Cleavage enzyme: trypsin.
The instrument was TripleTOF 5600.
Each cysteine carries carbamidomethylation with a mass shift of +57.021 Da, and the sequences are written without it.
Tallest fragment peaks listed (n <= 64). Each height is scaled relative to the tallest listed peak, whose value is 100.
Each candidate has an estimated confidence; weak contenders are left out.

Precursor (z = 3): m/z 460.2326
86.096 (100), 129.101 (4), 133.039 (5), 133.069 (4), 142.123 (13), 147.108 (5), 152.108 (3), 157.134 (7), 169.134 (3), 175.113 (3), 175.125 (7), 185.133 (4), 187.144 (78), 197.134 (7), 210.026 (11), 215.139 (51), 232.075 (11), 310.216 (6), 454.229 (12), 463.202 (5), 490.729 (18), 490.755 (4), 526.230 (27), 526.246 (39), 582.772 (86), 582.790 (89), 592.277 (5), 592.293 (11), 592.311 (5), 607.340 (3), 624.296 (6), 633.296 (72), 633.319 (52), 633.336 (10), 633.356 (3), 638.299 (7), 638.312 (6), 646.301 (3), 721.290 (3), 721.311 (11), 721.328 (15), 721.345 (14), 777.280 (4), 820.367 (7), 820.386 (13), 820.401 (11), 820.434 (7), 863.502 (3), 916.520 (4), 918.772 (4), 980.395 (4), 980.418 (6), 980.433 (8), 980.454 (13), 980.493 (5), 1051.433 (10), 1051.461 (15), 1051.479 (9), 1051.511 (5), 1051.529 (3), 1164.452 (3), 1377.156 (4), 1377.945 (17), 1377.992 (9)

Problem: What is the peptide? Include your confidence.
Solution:
#1 ITLACVECKER (99%)

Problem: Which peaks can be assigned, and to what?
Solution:
592.293 y4
721.328 y5
820.401 y6
980.433 y7
1051.461 y8
526.230 y8^2+
582.772 y9^2+
633.296 y10^2+
215.139 b2
624.296 y10-H2O^2+
310.216 b3-H2O
187.144 a2
454.229 precursor-H2O^3+
232.075 internal-AC
86.096 imm L/I

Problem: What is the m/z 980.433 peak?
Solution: The ion at m/z 980.433 is y7, corresponding to the last 7 residues (CVECKER), charge 1+.